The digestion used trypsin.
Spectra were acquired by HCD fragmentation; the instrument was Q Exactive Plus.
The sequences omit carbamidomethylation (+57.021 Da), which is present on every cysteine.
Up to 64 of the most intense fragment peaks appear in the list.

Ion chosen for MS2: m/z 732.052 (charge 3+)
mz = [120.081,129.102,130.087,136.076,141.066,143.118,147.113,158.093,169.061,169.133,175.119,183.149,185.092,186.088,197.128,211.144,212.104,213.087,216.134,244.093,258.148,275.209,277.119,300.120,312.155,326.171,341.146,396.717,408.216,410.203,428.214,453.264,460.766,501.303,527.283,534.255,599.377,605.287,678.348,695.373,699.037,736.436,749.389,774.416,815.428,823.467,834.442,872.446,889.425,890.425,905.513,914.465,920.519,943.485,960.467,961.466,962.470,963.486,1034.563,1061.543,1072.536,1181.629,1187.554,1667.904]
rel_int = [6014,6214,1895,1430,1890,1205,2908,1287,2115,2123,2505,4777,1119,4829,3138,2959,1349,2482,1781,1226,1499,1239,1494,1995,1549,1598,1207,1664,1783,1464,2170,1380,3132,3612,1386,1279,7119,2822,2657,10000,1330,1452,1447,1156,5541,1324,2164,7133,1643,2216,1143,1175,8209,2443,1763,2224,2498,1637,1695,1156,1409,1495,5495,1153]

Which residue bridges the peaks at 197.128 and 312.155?
Here the gap is 115.027, a match for aspartate (D) with its residue mass of 115.027.

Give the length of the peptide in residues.
The peptide has 19 residues.

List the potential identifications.
VPDSKPIFEFNPSHPLIEK (confidence 0.99)

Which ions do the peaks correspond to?
y8 920.519
y5 599.377
y1-H2O 129.102
imm F 120.081
b2 197.128
y8++ 460.766
y1 147.113
int. PDSK 428.214
y14++ 834.442
a2 169.133
int. PDS 300.120
y1-NH3 130.087
y9 1034.563
b3 312.155
y2-H2O 258.148
y10 1181.629
y6 736.436
b5 527.283
y18+++ 699.037
y7 823.467